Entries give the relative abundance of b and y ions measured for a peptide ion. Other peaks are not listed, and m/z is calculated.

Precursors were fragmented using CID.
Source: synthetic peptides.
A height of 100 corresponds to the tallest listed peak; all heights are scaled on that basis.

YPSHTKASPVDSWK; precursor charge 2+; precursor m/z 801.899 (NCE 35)
  671.841 = 100 [y12 2+]
  628.325 = 99 [y11 2+]
  1183.574 = 79 [b11]
  889.441 = 69 [y8]
  420.224 = 63 [y3]
  720.367 = 61 [y13 2+]
  1118.584 = 51 [y10]
  1017.536 = 47 [y9]
  731.372 = 46 [y6]
  818.404 = 41 [y7]
  728.846 = 39 [b13 2+]
  714.357 = 37 [b6]
  785.394 = 26 [b7]
  872.426 = 26 [b8]
  1342.675 = 20 [y12]
  586.262 = 19 [b5]
  1255.643 = 17 [y11]
  1068.547 = 16 [b10]
  535.251 = 14 [y4]
  1270.606 = 14 [b12]
  485.214 = 13 [b4]
  559.796 = 11 [y10 2+]
  1456.686 = 11 [b13]
  333.192 = 10 [y2]
  635.807 = 10 [b12 2+]
  592.291 = 7 [b11 2+]
  261.123 = 4 [b2]
  509.272 = 4 [y9 2+]
  348.155 = 3 [b3]
  436.717 = 3 [b8 2+]
  634.320 = 3 [y5]
  1439.728 = 3 [y13]
  534.777 = 1 [b10 2+]
  969.479 = 1 [b9]

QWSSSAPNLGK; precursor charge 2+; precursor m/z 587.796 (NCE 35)
  528.314 = 100 [y5]
  860.447 = 51 [y9]
  599.351 = 37 [y6]
  686.383 = 32 [y7]
  773.415 = 22 [y8]
  315.145 = 12 [b2]
  431.261 = 10 [y4]
  204.134 = 9 [y2]
  523.767 = 4 [y10 2+]
  300.179 = 3 [y6 2+]
  317.218 = 3 [y3]
  402.177 = 3 [b3]
  647.278 = 3 [b6]
  489.209 = 2 [b4]
  971.458 = 2 [b9]
  1028.480 = 2 [b10]
  1046.526 = 1 [y10]

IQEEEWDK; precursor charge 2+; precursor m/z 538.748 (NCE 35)
  835.347 = 100 [y6]
  242.150 = 24 [b2]
  706.304 = 22 [y5]
  482.206 = 14 [y7 2+]
  930.384 = 8 [b7]
  963.405 = 8 [y7]
  371.193 = 6 [b3]
  448.219 = 6 [y3]
  500.235 = 6 [b4]
  577.262 = 6 [y4]
  262.140 = 4 [y2]
  418.177 = 4 [y6 2+]
  815.357 = 4 [b6]
  629.278 = 2 [b5]

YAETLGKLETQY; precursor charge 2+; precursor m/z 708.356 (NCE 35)
  838.430 = 100 [y7]
  617.819 = 86 [b11 2+]
  1005.525 = 57 [b9]
  578.282 = 48 [b5]
  1106.573 = 24 [b10]
  411.187 = 21 [y3]
  951.515 = 18 [y8]
  763.398 = 16 [b7]
  876.483 = 16 [b8]
  1052.562 = 15 [y9]
  364.150 = 11 [b3]
  465.198 = 11 [b4]
  553.790 = 11 [b10 2+]
  653.314 = 11 [y5]
  635.304 = 10 [b6]
  591.306 = 9 [y10 2+]
  781.409 = 9 [y6]
  310.140 = 8 [y2]
  1234.631 = 8 [b11]
  1181.605 = 7 [y10]
  235.108 = 6 [b2]
  540.230 = 5 [y4]
  503.266 = 3 [b9 2+]
  626.825 = 1 [y11 2+]

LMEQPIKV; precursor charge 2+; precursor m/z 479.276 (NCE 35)
  713.419 = 100 [y6]
  712.370 = 42 [b6]
  456.318 = 40 [y4]
  246.181 = 26 [y2]
  245.132 = 23 [b2]
  502.233 = 15 [b4]
  584.377 = 10 [y5]
  840.465 = 10 [b7]
  844.460 = 10 [y7]
  374.174 = 7 [b3]
  420.736 = 6 [b7 2+]
  422.733 = 5 [y7 2+]
  228.663 = 3 [y4 2+]
  357.213 = 3 [y6 2+]
  599.286 = 2 [b5]

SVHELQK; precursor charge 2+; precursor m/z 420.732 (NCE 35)
  327.682 = 100 [y5 2+]
  654.357 = 36 [y5]
  517.298 = 13 [y4]
  694.352 = 8 [b6]
  324.167 = 6 [b3]
  388.255 = 6 [y3]
  187.108 = 5 [b2]
  377.216 = 4 [y6 2+]
  453.209 = 4 [b4]
  566.293 = 4 [b5]
  147.113 = 3 [y1]

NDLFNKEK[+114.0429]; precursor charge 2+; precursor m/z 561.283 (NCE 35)
  779.405 = 100 [y5]
  504.261 = 94 [y7 2+]
  343.161 = 69 [b3]
  632.336 = 61 [y4]
  490.230 = 36 [b4]
  861.410 = 28 [b7]
  230.077 = 26 [b2]
  261.156 = 25 [y1]
  518.293 = 22 [y3]
  892.489 = 16 [y6]
  390.198 = 15 [y2]
  604.273 = 12 [b5]
  446.748 = 10 [y6 2+]
  732.367 = 7 [b6]
  431.209 = 5 [b7 2+]
  316.672 = 2 [y4 2+]
  366.687 = 2 [b6 2+]

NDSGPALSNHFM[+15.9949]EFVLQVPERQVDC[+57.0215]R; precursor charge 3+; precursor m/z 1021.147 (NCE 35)
  1364.145 = 100 [b24 2+]
  1204.068 = 62 [y19 2+]
  335.150 = 29 [y2]
  1260.610 = 20 [y20 2+]
  1160.552 = 18 [y18 2+]
  1103.530 = 11 [y17 2+]
  1344.655 = 11 [y22 2+]
  1373.165 = 10 [y23 2+]
  993.438 = 9 [b10]
  823.428 = 7 [y13 2+]
  530.254 = 6 [y8 2+]
  888.406 = 6 [b16 2+]
  1296.128 = 6 [y21 2+]
  700.359 = 5 [y11 2+]
  856.380 = 5 [b9]
  961.467 = 5 [y15 2+]
  655.305 = 4 [b7]
  677.304 = 4 [y5]
  749.893 = 4 [y12 2+]
  831.865 = 4 [b15 2+]
  833.405 = 4 [y6]
  952.436 = 4 [b17 2+]
  962.447 = 4 [y7]
  1001.970 = 4 [b18 2+]
  1140.507 = 4 [b11]
  1416.585 = 4 [b13]
  417.206 = 2 [y6 2+]
  450.177 = 2 [y3]
  579.788 = 2 [y9 2+]
  643.817 = 2 [y10 2+]
  644.275 = 2 [b12 2+]
  708.796 = 2 [b13 2+]
  742.337 = 2 [b8]
  887.949 = 2 [y14 2+]
  1035.001 = 2 [y16 2+]
  1059.500 = 2 [y8]
  1193.068 = 2 [b21 2+]
  1286.627 = 2 [y10]
  1287.542 = 2 [b12]
  1662.722 = 2 [b15]
  782.330 = 1 [b14 2+]
  1115.018 = 1 [b20 2+]
  1399.711 = 1 [y11]

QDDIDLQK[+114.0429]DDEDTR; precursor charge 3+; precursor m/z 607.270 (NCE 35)
  276.167 = 100 [y2]
  496.718 = 91 [y7 2+]
  674.802 = 90 [y10 2+]
  617.289 = 75 [y9 2+]
  750.290 = 51 [y6]
  772.821 = 45 [b12 2+]
  560.747 = 32 [y8 2+]
  635.263 = 23 [y5]
  520.236 = 20 [y4]
  731.344 = 18 [y11 2+]
  587.231 = 16 [b5]
  788.858 = 16 [y12 2+]
  846.371 = 12 [y13 2+]
  992.428 = 12 [y7]
  391.194 = 11 [y3]
  828.373 = 11 [b7]
  700.315 = 7 [b6]
  244.093 = 4 [b2]
  359.120 = 4 [b3]
  472.204 = 4 [b4]
  535.759 = 4 [b8 2+]
  593.273 = 4 [b9 2+]
  650.786 = 3 [b10 2+]
  715.307 = 3 [b11 2+]
  318.135 = 2 [y5 2+]
  175.119 = 1 [y1]
  375.649 = 1 [y6 2+]

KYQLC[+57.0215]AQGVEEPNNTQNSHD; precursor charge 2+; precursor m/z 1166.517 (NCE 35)
  1026.424 = 100 [y9]
  1102.469 = 73 [y19 2+]
  1306.610 = 63 [b11]
  1099.998 = 39 [b19 2+]
  1048.524 = 31 [b9]
  1440.599 = 30 [y13]
  1284.509 = 23 [y11]
  892.435 = 15 [b7]
  764.376 = 14 [b6]
  1639.694 = 12 [y15]
  1177.567 = 11 [b10]
  1912.809 = 8 [y17]
  815.328 = 7 [y7]
  1799.725 = 7 [y16]
  533.308 = 6 [b4]
  1155.466 = 6 [y10]
  1860.854 = 6 [b16]
  693.339 = 5 [b5]
  701.285 = 5 [y6]
  949.456 = 5 [b8]
  1020.937 = 5 [y18 2+]
  1031.468 = 5 [b18 2+]
  1568.657 = 5 [y14]
  1631.748 = 5 [b14]
  358.136 = 4 [y3]
  1383.577 = 4 [y12]
  1974.897 = 4 [b17]
  472.179 = 3 [y4]
  600.237 = 3 [y5]
  956.908 = 3 [y17 2+]
  1517.705 = 3 [b13]
  1732.796 = 3 [b15]
  653.808 = 2 [b11 2+]
  784.832 = 2 [y14 2+]
  900.366 = 2 [y16 2+]
  929.371 = 2 [y8]
  930.931 = 2 [b16 2+]
  987.952 = 2 [b17 2+]
  702.335 = 1 [b12 2+]
  866.902 = 1 [b15 2+]
  1403.662 = 1 [b12]

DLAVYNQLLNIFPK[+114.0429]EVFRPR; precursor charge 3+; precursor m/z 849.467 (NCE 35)
  936.036 = 100 [y14 2+]
  1159.642 = 79 [y18 2+]
  872.475 = 76 [b14 2+]
  300.155 = 54 [b3]
  815.465 = 53 [y12 2+]
  758.923 = 49 [y11 2+]
  571.825 = 44 [y8 2+]
  645.359 = 40 [y9 2+]
  399.224 = 35 [b4]
  562.287 = 12 [b5]
  917.473 = 12 [b8]
  804.389 = 11 [b7]
  701.901 = 10 [y10 2+]
  1030.557 = 8 [b9]
  1257.684 = 7 [b11]
  676.330 = 6 [b6]
  1144.600 = 4 [b10]
  337.708 = 3 [y5 2+]
  1404.752 = 3 [b12]
  402.230 = 1 [y6 2+]
  674.410 = 1 [y5]
  803.452 = 1 [y6]
  1142.643 = 1 [y8]

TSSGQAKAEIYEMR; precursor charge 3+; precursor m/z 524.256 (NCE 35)
  691.840 = 100 [y12 2+]
  456.218 = 48 [y7 2+]
  598.265 = 19 [y4]
  487.251 = 13 [b10 2+]
  648.324 = 12 [y11 2+]
  735.356 = 9 [y13 2+]
  435.202 = 7 [y3]
  189.087 = 6 [b2]
  430.709 = 6 [b9 2+]
  555.784 = 6 [y9 2+]
  711.349 = 6 [y5]
  306.159 = 5 [y2]
  299.636 = 4 [y4 2+]
  356.178 = 4 [y5 2+]
  461.199 = 4 [b5]
  568.783 = 4 [b11 2+]
  633.304 = 4 [b12 2+]
  860.411 = 4 [b9]
  619.814 = 2 [y10 2+]
  660.331 = 2 [b7]
  731.368 = 2 [b8]
  973.495 = 2 [b10]
  698.824 = 1 [b13 2+]